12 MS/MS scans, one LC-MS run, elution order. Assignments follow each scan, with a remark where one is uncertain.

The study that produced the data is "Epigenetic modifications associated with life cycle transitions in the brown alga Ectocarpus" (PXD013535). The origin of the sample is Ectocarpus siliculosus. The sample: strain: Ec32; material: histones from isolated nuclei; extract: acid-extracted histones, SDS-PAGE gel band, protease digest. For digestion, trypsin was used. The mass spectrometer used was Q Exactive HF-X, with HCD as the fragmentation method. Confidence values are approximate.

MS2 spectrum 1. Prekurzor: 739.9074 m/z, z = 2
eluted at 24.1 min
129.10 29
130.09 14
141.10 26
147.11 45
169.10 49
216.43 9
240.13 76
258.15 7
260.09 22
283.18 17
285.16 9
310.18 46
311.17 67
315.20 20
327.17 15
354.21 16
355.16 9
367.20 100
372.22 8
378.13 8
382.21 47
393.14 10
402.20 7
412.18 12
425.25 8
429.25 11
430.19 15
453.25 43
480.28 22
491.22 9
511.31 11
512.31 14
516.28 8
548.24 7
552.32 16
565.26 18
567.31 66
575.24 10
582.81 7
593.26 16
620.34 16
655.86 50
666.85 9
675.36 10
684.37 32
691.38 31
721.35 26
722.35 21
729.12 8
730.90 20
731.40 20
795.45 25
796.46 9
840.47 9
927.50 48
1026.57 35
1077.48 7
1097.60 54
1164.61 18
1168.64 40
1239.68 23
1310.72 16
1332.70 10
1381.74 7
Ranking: {"PAAAAAVSRPASGGPAK": "firm"}
Modifications: none; Chemical formula: C63H107N21O20; Calculated mass: 1477.8001 Da; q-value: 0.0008; Observed mass: 1477.800 Da
What each peak is: y1 147.11, y3 315.20, y4 372.22, y5 429.25, y6 516.28, y8 684.37, y9 840.47, y10 927.50, y11 1026.57, y12 1097.60, y13 1168.64, y14 1239.68, y14++ 620.34, y15 1310.72, y15++ 655.86, y16++ 691.38, b2 169.10, b3 240.13, b4 311.17, b5 382.21, b6 453.25, b7 552.32, b9 795.45, b14 1164.61, b14++ 582.81, b16 1332.70, b16++ 666.85, y1-H2O 129.10, y1-NH3 130.09, y4-H2O 354.21, a2 141.10, a4 283.18, a6 425.25, prec-H2O++ 730.90, int(AVS) 258.15, int(AAAA) 285.16, prec-H2O++ 13C 731.40

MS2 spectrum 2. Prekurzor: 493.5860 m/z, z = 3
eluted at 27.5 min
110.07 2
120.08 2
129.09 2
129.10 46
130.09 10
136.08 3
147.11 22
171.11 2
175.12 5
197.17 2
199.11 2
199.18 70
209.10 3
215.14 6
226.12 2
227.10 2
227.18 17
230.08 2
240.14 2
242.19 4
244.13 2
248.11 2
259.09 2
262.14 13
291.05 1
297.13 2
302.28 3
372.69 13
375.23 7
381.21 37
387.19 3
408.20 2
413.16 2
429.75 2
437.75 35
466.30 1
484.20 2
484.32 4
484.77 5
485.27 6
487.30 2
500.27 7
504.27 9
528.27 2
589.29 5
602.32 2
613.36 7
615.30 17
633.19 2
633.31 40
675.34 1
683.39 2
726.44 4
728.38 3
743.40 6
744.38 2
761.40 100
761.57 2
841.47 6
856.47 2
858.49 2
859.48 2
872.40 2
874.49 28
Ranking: {"TC(pam)HAHPTLSEALK": "tentative"}
Observed mass: 1477.736 Da
What each peak is: y1 147.11, y8 858.49, y8++ 429.75, y11++ 602.32, b3 413.16, b4 484.20, y1-H2O 129.10, y1-NH3 130.09, y2-H2O 242.19, y8-NH3 841.47, a2 248.11, Imm-H 110.07

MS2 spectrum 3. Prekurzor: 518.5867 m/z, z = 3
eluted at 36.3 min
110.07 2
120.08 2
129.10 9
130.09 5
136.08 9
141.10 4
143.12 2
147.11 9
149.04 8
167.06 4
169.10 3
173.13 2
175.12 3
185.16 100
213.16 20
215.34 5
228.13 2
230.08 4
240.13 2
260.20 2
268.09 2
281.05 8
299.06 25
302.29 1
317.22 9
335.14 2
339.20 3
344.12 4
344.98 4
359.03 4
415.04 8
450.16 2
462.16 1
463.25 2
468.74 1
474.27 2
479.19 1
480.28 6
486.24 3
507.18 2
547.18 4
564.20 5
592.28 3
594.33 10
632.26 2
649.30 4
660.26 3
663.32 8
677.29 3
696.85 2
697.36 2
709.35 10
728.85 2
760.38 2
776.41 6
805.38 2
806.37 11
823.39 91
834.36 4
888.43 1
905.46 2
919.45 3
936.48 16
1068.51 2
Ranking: {"PAAVM(ox)YELAEC(cam)RK": "good"}
Modifications: oxidation on M5 and carbamidomethylation on C11; Chemical formula: C66H108N18O21S2; Calculated mass: 1552.7378 Da; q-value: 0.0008; Observed mass: 1552.738 Da
What each peak is: y1 147.11, y3 463.25, y4 592.28, y5 663.32, y6 776.41, y7 905.46, y8 1068.51, y12++ 728.85, b2 169.10, b3 240.13, b4 339.20, b5 486.24, b6 649.30, y1-H2O 129.10, y1-NH3 130.09, y7-NH3 888.43, y12-CH4SO++ 696.85, a2 141.10, Imm-Y 136.08, y12-CH4SO++ 13C 697.36

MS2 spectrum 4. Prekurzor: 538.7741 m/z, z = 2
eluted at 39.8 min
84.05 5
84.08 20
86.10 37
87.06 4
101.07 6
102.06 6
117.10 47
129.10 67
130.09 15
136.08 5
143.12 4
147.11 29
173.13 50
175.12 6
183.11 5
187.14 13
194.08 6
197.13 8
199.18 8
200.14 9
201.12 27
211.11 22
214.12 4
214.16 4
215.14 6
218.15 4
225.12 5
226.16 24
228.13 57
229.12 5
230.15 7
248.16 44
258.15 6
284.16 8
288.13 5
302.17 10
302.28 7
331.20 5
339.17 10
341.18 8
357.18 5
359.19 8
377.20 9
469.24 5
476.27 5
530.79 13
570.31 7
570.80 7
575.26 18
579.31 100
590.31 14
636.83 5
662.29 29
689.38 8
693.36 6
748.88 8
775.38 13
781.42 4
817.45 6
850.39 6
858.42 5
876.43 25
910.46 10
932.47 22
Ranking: {"SITLSPC(pam)ER": "fair"}
Observed mass: 1075.534 Da
What each peak is: y1 175.12, y4 575.26, y4++ 288.13, y5 662.29, y6 775.38, y7 876.43, b2 201.12, b3 302.17, y7-H2O 858.42, b2-H2O 183.11, b3-H2O 284.16, a2 173.13, Imm-E-H2O 84.05, Imm-L/I 86.10, Imm-E 102.06

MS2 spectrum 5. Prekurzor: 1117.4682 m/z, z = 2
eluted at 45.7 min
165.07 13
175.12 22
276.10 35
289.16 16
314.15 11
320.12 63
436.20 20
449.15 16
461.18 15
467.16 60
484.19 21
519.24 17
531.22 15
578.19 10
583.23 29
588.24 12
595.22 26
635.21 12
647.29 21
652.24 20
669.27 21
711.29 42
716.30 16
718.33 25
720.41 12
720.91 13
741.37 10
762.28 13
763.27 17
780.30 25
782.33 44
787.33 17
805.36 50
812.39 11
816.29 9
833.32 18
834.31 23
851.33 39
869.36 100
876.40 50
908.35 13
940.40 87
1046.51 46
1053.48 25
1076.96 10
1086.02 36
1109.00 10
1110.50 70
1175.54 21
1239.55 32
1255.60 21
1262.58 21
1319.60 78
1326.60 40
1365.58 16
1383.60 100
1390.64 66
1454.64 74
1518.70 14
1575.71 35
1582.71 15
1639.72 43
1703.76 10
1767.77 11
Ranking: {"DGFM(ox)QGQAGSEGLASAQMM(diox)NR": "tentative", "DGFM(ox)QGQAGSEGLASAQM(diox)MNR": "speculative"}
Observed mass: 2232.922 Da
What each peak is under the best match: y1 175.12, y2 289.16, y4 583.23, y5 711.29, y6 782.33, y7 869.36, y8 940.40, y9 1053.48, y10 1110.50, y11 1239.55, y13 1383.60, y14 1454.64, y15 1582.71, y16 1639.72, y17 1767.77, b3 320.12, b4 467.16, b5 595.22, b6 652.24, b7 780.30, b8 851.33, b9 908.35, b14 1365.58, b4-H2O 449.15, b5-CH4SO 531.22, b5-NH3 578.19, b6-CH4SO 588.24, b6-NH3 635.21, b7-CH4SO 716.30, b7-H2O 762.28, b7-NH3 763.27, b8-CH4SO 787.33, b8-H2O 833.32, b8-NH3 834.31, int(M(ox)Q) 276.10, int(QGQ) 314.15, int(M(ox)QGQ) 461.18

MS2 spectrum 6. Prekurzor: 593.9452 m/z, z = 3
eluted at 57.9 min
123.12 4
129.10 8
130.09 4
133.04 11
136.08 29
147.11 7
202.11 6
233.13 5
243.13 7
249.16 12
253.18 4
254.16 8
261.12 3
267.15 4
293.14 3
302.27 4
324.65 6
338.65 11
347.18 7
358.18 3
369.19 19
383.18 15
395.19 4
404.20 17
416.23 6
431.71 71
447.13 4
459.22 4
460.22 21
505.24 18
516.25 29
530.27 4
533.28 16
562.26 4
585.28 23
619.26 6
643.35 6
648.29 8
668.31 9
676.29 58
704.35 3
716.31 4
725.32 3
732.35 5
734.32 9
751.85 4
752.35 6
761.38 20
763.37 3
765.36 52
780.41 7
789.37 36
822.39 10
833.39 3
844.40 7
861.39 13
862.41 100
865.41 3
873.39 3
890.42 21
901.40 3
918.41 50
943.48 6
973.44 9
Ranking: {"YLDDDTIYHLNPSGR selected as M+1": "fair"}
Observed mass: 1778.814 Da (M+1 peak)
What each peak is: y4 416.23, y5 530.27, y6 643.35, y7 780.41, y8 943.48, y13++ 751.85, b13-H2O++ 765.36, a2 249.16, Imm-Y 136.08, y13++ 13C 752.35

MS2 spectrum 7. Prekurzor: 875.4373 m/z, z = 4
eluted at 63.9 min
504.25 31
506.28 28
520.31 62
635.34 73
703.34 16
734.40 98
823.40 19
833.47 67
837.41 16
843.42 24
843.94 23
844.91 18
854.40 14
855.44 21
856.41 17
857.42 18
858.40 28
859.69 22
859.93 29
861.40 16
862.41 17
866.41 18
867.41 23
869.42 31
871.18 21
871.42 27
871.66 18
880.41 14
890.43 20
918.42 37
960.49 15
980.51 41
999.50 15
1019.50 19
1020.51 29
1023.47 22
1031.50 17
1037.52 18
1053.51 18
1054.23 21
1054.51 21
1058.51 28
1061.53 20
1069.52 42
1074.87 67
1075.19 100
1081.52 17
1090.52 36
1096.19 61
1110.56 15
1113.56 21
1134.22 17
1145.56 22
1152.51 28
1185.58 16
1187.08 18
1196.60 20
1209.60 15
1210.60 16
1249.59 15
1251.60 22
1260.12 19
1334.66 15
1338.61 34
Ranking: {"VINDNFGIKEALMTTVHAM(diox)TATQM(ox)VVDGTSKK": "speculative", "VINDNFGIKEALM(diox)TTVHAMTATQM(ox)VVDGTSKK": "speculative"}
Observed mass: 3497.720 Da
What each peak is under the best match: y5 520.31, y6 635.34, y7 734.40, y8 833.47, y9 980.51, y11 1209.60, y23++ 1249.59, y30+++ 1096.19, b6 703.34, b21++ 1145.56, b23++ 1260.12, b8-H2O 855.44, b8-NH3 856.41, b10-NH3 1113.56, b22-H2O++ 1187.08, b23-NH3++ 1251.60, prec-NH3++++ 871.18, b8-NH3 13C 857.42, y11 13C 1210.60

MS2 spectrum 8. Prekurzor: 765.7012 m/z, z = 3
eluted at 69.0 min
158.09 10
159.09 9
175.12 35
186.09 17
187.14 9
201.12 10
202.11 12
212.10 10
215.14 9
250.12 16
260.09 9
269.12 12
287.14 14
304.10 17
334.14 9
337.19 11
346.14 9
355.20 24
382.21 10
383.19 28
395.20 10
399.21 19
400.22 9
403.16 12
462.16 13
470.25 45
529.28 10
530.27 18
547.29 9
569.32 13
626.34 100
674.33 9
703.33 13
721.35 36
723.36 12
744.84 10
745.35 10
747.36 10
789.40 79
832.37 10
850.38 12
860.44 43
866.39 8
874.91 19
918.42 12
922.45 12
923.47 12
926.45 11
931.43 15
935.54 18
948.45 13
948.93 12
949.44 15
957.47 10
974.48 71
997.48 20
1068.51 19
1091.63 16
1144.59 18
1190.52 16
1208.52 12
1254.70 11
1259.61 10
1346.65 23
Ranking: {"QGTLFC(pam)EVSDGINAYGVASHR": "fair"}
Observed mass: 2294.082 Da
What each peak is: y1 175.12, y3 399.21, y4 470.25, y5 569.32, y6 626.34, y7 789.40, y7++ 395.20, y8 860.44, y9 974.48, y11 1144.59, y12 1259.61, y13 1346.65, y14++ 723.36, y16++ 874.91, y17++ 948.45, b2 186.09, b3 287.14, b4 400.22, b5 547.29, b7 850.38, b8 949.44, b11 1208.52, y9-NH3 957.47, y16-NH3++ 866.39, b3-H2O 269.12, b4-H2O 382.21, b4-NH3 383.19, b5-H2O 529.28, b5-NH3 530.27, b6-H2O 703.33, b7-H2O 832.37, b8-H2O 931.43, b11-H2O 1190.52, a2 158.09, int(TL-CO) 187.14, int(TL) 215.14, int(SDG) 260.09, int(C(pam)E) 304.10, int(C(pam)EV) 403.16

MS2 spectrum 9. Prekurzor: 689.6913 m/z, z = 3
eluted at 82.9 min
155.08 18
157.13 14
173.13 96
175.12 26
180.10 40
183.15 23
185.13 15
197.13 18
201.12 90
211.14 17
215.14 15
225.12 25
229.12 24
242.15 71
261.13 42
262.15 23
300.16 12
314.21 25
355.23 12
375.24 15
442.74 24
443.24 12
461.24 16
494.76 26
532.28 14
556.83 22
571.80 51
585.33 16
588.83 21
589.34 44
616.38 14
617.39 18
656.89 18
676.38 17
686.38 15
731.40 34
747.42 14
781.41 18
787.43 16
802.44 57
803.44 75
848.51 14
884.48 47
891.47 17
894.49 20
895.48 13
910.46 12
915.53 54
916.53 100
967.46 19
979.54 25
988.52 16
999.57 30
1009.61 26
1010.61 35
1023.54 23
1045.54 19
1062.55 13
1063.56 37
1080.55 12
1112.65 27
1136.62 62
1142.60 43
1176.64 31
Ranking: {"DLVNSPPNMLTPGALADAAAK selected as M+1": "tentative", "IADAEAAGLRAPM(ox)SDLHRR selected as M+1": "speculative"}
Observed mass: 2066.052 Da (M+1 peak)
What each peak is under the best match: y9 787.43, y10 884.48, y10++ 442.74, b2 229.12, y19-H2O++ 910.46, a2 201.12

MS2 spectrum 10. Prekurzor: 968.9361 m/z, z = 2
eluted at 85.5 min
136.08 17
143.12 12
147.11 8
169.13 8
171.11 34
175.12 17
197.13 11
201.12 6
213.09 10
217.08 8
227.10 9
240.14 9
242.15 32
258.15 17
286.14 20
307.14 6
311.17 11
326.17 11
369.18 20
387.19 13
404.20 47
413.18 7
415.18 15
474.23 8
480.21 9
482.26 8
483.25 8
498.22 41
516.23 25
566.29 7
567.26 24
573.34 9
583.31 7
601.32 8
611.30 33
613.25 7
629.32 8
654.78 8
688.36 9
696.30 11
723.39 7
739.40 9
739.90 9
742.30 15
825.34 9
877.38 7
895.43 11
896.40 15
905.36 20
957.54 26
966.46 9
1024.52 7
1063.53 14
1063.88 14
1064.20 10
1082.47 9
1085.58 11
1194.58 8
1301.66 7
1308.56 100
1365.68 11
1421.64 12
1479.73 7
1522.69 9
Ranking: {"N(deam)GIETLPEWAEEYPC(cam)K": "firm"}
Modifications: deamidation on N1 and carbamidomethylation on C15; Chemical formula: C86H125N19O30S; Calculated mass: 1935.8560 Da; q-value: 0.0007; Observed mass: 1935.858 Da
What each peak is: y1 147.11, y2 307.14, y3 404.20, y4 567.26, y5 696.30, y6 825.34, y8 1082.47, y10 1308.56, y10++ 654.78, y11 1421.64, y12 1522.69, b3 286.14, b4 415.18, b5 516.23, b6 629.32, b5-H2O 498.22, b6-H2O 611.30, a3 258.15, a4 387.19, a6 601.32, int(GI-CO) 143.12, int(GI) 171.11, int(PE) 227.10, int(PEW) 413.18, Imm-Y 136.08

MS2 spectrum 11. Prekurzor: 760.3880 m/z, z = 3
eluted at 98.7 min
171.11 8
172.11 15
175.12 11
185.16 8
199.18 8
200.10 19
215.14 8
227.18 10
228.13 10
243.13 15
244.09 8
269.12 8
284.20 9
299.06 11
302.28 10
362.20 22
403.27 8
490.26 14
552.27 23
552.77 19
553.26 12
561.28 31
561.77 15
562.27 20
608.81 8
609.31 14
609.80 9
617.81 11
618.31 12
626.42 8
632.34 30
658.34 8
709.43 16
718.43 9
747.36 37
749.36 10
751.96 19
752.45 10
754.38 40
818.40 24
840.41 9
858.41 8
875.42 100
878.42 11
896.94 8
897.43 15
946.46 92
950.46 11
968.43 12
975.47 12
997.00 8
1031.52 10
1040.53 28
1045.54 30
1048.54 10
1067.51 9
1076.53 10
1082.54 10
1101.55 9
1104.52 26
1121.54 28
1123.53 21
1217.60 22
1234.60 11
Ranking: {"QASVTQELLEIVAGADAAQSGAK, carrying a sodium ion in place of a proton (+21.982 Da) at an undetermined site": "good"}
Observed mass: 2278.142 Da
What each peak is: y4 362.20, y5 490.26, y7 632.34, y8 747.36, y9 818.40, y10 875.42, y11 946.46, y12 1045.54, y21++ 1040.53, b2 200.10, b10 1121.54, y21-H2O++ 1031.52, b3-H2O 269.12, b8-NH3 840.41, b10-NH3 1104.52, b11-NH3 1217.60, a2 172.11, prec-H2O+++ 754.38, int(VA) 171.11, int(LL-CO) 199.18, int(EL-CO) 215.14, int(LL) 227.18, int(VAG) 228.13, int(EL) 243.13, int(GAD) 244.09, int(IVA) 284.20

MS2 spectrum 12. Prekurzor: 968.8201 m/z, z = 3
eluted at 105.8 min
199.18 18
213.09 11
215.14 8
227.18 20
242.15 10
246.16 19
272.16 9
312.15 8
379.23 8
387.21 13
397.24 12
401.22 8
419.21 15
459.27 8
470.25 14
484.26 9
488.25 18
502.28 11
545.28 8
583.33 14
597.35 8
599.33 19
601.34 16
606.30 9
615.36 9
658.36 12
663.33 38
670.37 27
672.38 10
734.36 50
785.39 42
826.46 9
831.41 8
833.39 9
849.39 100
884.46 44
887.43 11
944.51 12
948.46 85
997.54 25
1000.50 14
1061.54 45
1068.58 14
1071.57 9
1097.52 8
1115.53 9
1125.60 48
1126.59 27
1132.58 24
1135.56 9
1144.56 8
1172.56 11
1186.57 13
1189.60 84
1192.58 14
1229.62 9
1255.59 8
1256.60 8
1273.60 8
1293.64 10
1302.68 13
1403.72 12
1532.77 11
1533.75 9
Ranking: {"IIC(cam)TLGPAC(pam)WSVETLGALVDAGM(ox)NVAR": "fair"}
Observed mass: 2903.438 Da
What each peak is: y2 246.16, y4 459.27, y5 606.30, y6 663.33, y7 734.36, y8 849.39, y9 948.46, y10 1061.54, y11 1132.58, y12 1189.60, y13 1302.68, y14 1403.72, y15 1532.77, b2 227.18, b3 387.21, b4 488.25, b5 601.34, b6 658.36, b8 826.46, b9 1000.50, b10 1186.57, b11 1273.60, y6-CH4SO 599.33, y7-CH4SO 670.37, y8-CH4SO 785.39, y9-CH4SO 884.46, y10-CH4SO 997.54, y11-CH4SO 1068.58, y12-CH4SO 1125.60, y12-NH3 1172.56, y21-NH3++ 1115.53, b4-H2O 470.25, b5-H2O 583.33, b11-H2O 1255.59, a2 199.18, int(TL) 215.14, int(LGA) 242.15, int(TLG) 272.16, b11-H2O 13C 1256.60